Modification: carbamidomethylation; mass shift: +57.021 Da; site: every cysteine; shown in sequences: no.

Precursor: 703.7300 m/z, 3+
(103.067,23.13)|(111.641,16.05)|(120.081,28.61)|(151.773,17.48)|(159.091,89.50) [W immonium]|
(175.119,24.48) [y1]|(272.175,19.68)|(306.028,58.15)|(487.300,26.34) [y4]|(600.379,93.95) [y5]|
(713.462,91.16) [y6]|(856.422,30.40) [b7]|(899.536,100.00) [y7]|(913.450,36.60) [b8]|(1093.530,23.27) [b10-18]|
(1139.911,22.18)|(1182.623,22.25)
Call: AWRDIVDGPTVWLLQLAR
Match confidence: fairly high, 90%
Elemental formula: C98H153N27O25 | Calculated monoisotopic mass: 2108.1531 Da | Bonds covered: 7 of 17 | Order not fixed by the main ion series: A1-D7, P9-V11, Q15-A17

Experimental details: The sample was prepared from Homo sapiens. Recorded for this sample: run type: fraction series; material: kidney cortex biopsy, pooled; fraction: gel slice 18. Digestion: trypsin. Data were collected on Q Exactive HF.